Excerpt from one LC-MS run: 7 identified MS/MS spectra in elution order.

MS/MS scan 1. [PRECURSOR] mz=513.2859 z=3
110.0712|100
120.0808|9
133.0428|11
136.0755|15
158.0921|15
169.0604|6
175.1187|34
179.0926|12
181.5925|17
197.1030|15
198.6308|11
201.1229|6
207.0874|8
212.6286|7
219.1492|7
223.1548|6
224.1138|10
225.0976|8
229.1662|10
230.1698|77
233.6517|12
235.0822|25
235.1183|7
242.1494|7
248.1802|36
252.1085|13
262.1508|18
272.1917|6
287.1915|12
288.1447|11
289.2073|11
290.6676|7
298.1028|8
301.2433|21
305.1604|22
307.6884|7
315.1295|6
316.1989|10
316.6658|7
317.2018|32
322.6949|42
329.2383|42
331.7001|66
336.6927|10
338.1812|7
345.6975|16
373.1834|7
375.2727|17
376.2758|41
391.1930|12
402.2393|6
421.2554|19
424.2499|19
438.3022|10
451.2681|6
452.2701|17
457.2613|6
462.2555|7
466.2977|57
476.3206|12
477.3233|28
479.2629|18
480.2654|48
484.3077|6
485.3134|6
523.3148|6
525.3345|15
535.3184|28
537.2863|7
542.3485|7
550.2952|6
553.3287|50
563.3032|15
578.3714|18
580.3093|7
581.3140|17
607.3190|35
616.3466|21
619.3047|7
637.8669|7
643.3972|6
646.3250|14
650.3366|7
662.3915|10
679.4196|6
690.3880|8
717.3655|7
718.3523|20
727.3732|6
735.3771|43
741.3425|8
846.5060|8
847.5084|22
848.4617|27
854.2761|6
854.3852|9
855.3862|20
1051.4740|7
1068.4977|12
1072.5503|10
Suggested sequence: [TMT6plex]-VHSHLQGEVFR (confidence 0.99)
Modifications: a TMT 6/10/11-plex tag on the N-terminus
Organism: Sus scrofa
Peaks accounted for:
* 110.0712 = imm(H)
* 230.1698 = cleaved tag
* 466.2977 = b2
* 553.3287 = b3
* 735.3771 = y6
* 329.2383 = b1
* 607.3190 = y5
* 175.1187 = y1
* 535.3184 = b3-18
* 848.4617 = y7
* 305.1604 = y2-17
* 301.2433 = a1
* 718.3523 = y6-17
* 421.2554 = y3
* 345.6975 = b4^2
* 525.3345 = a3
* 158.0921 = y1-17
* 233.6517 = b2^2
* 662.3915 = a4
* 438.3022 = a2
* 336.6927 = b4-18^2
* 1072.5503 = y9
* 120.0808 = imm(F)
* 690.3880 = b4
* 338.1812 = int(SHL)
* 717.3655 = y6-18
* 315.1295 = int(QGE)
* 457.2613 = b6-18^2
* 402.2393 = b5^2
* 550.2952 = y4
Probably mixed in: [TMT6plex]-SYTC[Carbamidomethyl]NVNHPATTTK[TMT6plex] (4+), giving y1 376.2758, y2 477.3233, b2 480.2654, y3 578.3714, b3 581.3140, y4 679.4196, b4 741.3425, y6 847.5084, b5 855.3862, b7 1068.4977

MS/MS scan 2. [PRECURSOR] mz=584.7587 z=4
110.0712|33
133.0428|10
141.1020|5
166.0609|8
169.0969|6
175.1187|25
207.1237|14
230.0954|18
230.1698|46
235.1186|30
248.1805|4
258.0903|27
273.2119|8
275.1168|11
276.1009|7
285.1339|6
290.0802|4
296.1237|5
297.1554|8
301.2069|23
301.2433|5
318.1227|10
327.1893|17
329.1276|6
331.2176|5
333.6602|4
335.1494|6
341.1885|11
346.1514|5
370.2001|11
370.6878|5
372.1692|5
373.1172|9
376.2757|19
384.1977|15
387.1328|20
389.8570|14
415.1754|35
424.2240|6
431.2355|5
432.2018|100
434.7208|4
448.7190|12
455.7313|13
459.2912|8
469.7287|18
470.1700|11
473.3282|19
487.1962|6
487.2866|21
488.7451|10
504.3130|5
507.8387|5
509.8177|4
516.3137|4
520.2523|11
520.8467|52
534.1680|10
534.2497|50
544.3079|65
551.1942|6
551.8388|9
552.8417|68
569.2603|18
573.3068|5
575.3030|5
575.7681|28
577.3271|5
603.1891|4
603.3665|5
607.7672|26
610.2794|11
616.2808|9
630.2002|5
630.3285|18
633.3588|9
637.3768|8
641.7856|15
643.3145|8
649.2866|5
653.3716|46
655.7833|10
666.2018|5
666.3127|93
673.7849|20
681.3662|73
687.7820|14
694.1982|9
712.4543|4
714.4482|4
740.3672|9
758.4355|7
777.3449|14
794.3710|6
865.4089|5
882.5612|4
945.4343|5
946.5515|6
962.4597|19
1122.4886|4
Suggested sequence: [TMT6plex]-AWGHPC[Carbamidomethyl]EM[Oxidation]C[Carbamidomethyl]PAQPHPC[Carbamidomethyl]R (confidence 0.99)
Modifications: a TMT 6/10/11-plex tag on the N-terminus, carbamidomethylation on C6, oxidation on M8, carbamidomethylation on C9 and carbamidomethylation on C16
Peaks accounted for:
* 432.2018 = y3
* 666.3127 = y5
* 681.3662 = b4
* 544.3079 = b3
* 534.2497 = b7^2
* 653.3716 = a4
* 230.1698 = cleaved tag
* 415.1754 = y3-17
* 110.0712 = imm(H)
* 235.1186 = int(HP)
* 258.0903 = int(PC[Carbamidomethyl])
* 607.7672 = b8^2
* 175.1187 = y1
* 301.2069 = b1
* 487.2866 = b2
* 387.1328 = int(PC[Carbamidomethyl]E)
* 962.4597 = y8
* 469.7287 = b6^2
* 230.0954 = int(PC[Carbamidomethyl]-28)
* 569.2603 = y4
* 207.1237 = int(HP-28)
* 777.3449 = y6-17
* 687.7820 = b9^2
* 341.1885 = b4^2
* 133.0428 = imm(C(cam))
* 318.1227 = y2-17
* 534.1680 = int(PC[Carbamidomethyl]EM[Oxidation])
* 694.1982 = int(PC[Carbamidomethyl]EM[Oxidation]C[Carbamidomethyl])
* 273.2119 = a1
* 459.2912 = a2
* 297.1554 = int(PAQ)
* 335.1494 = y2
* 794.3710 = y6
* 285.1339 = y4^2
* 169.0969 = int(PA)
* 329.1276 = int(C[Carbamidomethyl]PA)
* 649.2866 = y5-17
* 865.4089 = y7
* 141.1020 = int(PA-28)
* 945.4343 = y8-17
* 333.6602 = y5^2
* 516.3137 = a3
* 1122.4886 = y9
* 290.0802 = int(C[Carbamidomethyl]E)

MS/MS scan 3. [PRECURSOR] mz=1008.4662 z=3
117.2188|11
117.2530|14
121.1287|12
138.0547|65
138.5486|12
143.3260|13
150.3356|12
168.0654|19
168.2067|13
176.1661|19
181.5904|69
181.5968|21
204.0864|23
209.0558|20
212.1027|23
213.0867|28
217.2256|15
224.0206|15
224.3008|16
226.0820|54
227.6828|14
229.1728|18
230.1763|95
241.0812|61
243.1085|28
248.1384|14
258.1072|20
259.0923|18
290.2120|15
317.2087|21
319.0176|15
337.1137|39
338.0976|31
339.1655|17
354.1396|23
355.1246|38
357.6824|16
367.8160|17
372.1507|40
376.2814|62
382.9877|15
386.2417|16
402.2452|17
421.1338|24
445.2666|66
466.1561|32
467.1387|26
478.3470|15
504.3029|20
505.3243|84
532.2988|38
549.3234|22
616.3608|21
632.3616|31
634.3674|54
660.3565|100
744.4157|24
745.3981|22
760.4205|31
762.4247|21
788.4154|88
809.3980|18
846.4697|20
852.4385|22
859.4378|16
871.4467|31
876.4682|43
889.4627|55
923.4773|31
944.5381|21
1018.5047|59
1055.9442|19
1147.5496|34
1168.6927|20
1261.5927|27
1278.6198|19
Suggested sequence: [TMT6plex]-SQSQQTEENQEENQEENQEEK[TMT6plex] (confidence 0.99)
Modifications: a TMT 6/10/11-plex tag on the N-terminus and a TMT 6/10/11-plex tag on K21
Peaks accounted for:
* 660.3565 = b4
* 788.4154 = b5
* 505.3243 = y2
* 445.2666 = b2
* 376.2814 = y1
* 1018.5047 = b7
* 889.4627 = b6
* 634.3674 = y3
* 876.4682 = y5
* 372.1507 = int(ENQ)
* 532.2988 = b3
* 1147.5496 = b8
* 632.3616 = a4
* 760.4205 = a5
* 871.4467 = b6-18
* 1261.5927 = b9
* 744.4157 = y4-18
* 745.3981 = y4-17
* 616.3608 = y3-18
* 762.4247 = y4
* 504.3029 = a3
* 859.4378 = y5-17

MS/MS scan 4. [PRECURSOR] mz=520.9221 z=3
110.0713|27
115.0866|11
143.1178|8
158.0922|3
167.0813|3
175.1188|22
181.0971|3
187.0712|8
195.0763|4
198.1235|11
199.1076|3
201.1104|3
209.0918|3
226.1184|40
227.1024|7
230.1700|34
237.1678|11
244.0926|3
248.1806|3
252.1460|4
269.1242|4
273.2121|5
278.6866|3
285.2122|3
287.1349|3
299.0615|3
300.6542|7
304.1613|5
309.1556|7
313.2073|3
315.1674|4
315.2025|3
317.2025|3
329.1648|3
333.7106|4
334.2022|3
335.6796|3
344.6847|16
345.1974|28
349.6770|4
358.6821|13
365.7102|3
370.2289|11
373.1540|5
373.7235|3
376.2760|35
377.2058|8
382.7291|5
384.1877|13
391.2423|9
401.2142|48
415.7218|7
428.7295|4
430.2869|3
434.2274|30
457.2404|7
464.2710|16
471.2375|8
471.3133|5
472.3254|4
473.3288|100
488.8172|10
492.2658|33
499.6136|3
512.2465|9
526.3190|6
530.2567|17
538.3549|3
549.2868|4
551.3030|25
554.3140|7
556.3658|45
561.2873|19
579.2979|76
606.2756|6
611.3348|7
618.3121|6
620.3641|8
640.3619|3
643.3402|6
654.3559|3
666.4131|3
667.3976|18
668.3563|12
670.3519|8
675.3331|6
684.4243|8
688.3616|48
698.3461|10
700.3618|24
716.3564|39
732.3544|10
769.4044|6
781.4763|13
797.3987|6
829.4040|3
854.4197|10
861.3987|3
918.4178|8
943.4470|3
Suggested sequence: [TMT6plex]-M[Oxidation]GPSGGEGLEPER (confidence 0.99)
Modifications: a TMT 6/10/11-plex tag on the N-terminus and oxidation on M1
Organism: Sus scrofa
Peaks accounted for:
* 401.2142 = y3
* 230.1700 = cleaved tag
* 434.2274 = b2
* 700.3618 = y6
* 175.1188 = y1
* 530.2567 = y4
* 384.1877 = y3-17
* 668.3563 = b6-64
* 370.2289 = b2-64
* 732.3544 = b6
* 854.4197 = b8-64
* 512.2465 = y4-18
* 377.2058 = b1
* 918.4178 = b8
* 554.3140 = b4-64
* 611.3348 = b5-64
* 643.3402 = y5
* 618.3121 = b4
* 797.3987 = b7-64
* 675.3331 = b5
* 304.1613 = y2
* 943.4470 = y9
* 829.4040 = y7
* 158.0922 = y1-17
* 287.1349 = y2-17
* 201.1104 = y3^2
* 861.3987 = b7

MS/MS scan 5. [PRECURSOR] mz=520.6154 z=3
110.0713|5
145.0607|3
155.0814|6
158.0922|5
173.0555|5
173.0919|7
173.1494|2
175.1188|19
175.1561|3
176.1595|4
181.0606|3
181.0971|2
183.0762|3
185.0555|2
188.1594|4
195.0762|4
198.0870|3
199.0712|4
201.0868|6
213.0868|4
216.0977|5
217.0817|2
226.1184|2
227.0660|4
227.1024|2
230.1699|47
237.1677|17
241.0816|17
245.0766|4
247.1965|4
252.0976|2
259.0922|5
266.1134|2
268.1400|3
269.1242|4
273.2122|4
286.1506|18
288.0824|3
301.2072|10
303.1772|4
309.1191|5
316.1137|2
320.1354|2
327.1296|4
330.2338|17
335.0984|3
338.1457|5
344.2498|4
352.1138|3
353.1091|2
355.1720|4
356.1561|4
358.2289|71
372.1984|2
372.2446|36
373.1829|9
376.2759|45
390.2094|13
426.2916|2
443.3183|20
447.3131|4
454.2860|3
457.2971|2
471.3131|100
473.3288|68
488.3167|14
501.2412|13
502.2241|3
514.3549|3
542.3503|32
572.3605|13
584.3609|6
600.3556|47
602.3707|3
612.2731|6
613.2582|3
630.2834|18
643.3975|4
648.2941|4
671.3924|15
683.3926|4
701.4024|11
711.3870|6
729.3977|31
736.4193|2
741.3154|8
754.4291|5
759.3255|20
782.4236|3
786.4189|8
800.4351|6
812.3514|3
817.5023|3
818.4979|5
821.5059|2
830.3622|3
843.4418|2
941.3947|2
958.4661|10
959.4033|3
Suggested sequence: [TMT6plex]-AAVAEDGDEPK[TMT6plex] (confidence 0.99)
Modifications: a TMT 6/10/11-plex tag on the N-terminus and a TMT 6/10/11-plex tag on K11
Organism: Sus scrofa
Peaks accounted for:
* 471.3131 = b3
* 473.3288 = y2
* 230.1699 = cleaved tag
* 376.2759 = y1
* 372.2446 = b2
* 542.3503 = b4
* 443.3183 = a3
* 237.1677 = y2^2
* 671.3924 = b5
* 301.2072 = b1
* 958.4661 = b8
* 786.4189 = b6
* 584.3609 = y3-18
* 344.2498 = a2
* 643.3975 = a5
* 273.2122 = a1
* 288.0824 = int(DGD)
* 602.3707 = y3
* 514.3549 = a4
* 843.4418 = b7
* 316.1137 = int(AED)

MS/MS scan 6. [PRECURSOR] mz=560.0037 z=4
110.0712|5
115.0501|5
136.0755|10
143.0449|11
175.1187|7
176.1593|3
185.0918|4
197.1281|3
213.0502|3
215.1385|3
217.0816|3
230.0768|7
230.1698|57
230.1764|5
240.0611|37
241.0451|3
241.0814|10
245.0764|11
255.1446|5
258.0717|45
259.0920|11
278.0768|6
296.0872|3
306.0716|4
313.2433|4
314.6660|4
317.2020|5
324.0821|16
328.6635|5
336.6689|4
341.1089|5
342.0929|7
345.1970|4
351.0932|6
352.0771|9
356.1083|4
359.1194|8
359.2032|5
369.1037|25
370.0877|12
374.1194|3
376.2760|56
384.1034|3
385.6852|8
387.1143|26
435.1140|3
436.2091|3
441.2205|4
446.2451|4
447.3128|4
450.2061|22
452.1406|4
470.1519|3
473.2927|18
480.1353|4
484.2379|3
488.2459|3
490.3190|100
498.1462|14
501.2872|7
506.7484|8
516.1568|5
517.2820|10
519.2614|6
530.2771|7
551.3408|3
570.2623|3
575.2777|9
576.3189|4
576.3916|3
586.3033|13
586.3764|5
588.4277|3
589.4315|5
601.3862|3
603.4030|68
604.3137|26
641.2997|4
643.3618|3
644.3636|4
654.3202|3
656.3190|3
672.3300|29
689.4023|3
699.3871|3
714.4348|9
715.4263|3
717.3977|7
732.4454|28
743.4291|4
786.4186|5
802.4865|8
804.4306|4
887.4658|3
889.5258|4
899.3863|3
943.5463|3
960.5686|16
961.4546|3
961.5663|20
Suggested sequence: [TMT6plex]-DSSHNELYYEEAEHER (confidence 0.90)
Modifications: a TMT 6/10/11-plex tag on the N-terminus
Peaks accounted for:
* 230.1698 = cleaved tag
* 450.2061 = b6^2
* 136.0755 = imm(Y)
* 385.6852 = b5^2
* 506.7484 = b7^2
* 175.1187 = y1
* 519.2614 = b3
* 110.0712 = imm(H)
* 328.6635 = b4^2
* 317.2020 = a1
* 441.2205 = y3
* 641.2997 = y5
* 345.1970 = b1
* 656.3190 = b4
* 570.2623 = y4
* 899.3863 = y7
Probably mixed in: [TMT6plex]-DTASLSTTPSESPR (3+), giving y3 359.2032, b2 446.2451, y4 488.2459, b3 517.2820, y5 575.2777, b4 604.3137, y6 672.3300, b5 717.3977, b6 804.4306, y9 961.4546

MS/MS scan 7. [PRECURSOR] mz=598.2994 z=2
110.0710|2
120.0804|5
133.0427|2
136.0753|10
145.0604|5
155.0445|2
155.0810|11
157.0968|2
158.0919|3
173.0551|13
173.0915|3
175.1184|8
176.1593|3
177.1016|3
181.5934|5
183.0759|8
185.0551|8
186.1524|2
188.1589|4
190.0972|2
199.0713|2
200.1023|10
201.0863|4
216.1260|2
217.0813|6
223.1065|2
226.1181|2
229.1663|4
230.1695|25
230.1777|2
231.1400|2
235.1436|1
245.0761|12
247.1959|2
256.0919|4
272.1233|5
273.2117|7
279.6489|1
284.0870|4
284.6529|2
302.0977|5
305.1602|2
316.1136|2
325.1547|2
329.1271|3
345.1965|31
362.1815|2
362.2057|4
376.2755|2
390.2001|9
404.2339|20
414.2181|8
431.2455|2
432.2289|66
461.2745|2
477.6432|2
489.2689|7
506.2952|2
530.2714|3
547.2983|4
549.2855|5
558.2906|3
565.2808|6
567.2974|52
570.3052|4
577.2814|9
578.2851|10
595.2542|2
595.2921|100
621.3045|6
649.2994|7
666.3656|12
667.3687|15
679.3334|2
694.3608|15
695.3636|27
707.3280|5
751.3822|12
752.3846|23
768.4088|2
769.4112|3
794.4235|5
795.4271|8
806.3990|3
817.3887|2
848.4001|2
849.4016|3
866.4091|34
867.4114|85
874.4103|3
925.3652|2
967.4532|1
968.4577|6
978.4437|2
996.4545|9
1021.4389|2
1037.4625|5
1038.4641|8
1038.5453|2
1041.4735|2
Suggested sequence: [TMT6plex]-C[Carbamidomethyl]VC[Carbamidomethyl]PAGFR (confidence 0.90)
Modifications: a TMT 6/10/11-plex tag on the N-terminus, carbamidomethylation on C1 and carbamidomethylation on C3
Peaks accounted for:
* 230.1695 = cleaved tag
* 390.2001 = b1
* 175.1184 = y1
* 489.2689 = b2
* 649.2994 = b3
* 621.3045 = a3
* 120.0804 = imm(F)
* 707.3280 = y6
* 547.2983 = y5
* 362.2057 = a1
* 530.2714 = y5-17
* 874.4103 = b6
* 806.3990 = y7
* 158.0919 = y1-17
* 817.3887 = b5
* 305.1602 = y2-17
* 362.1815 = y3-17
* 133.0427 = imm(C(cam))
* 461.2745 = a2

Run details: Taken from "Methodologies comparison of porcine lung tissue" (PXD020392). Source species: Sus scrofa domesticus. Lung proteins extracted by boiling in SDS/NP-40 lysis buffer, BCA and in-gel quantitation, TMT 11-plex labelling, peptide fractionation, Orbitrap LC-MS with MS2, SPS-MS3 or RTS-MS3 acquisition. The sample: material: lung tissue; tmt mix: control and hydrogen sulfide inhalation lung samples; fraction: fraction 4. Digestion enzyme: trypsin. The fragmentation method was HCD, and the measurements were made on Orbitrap Fusion Lumos.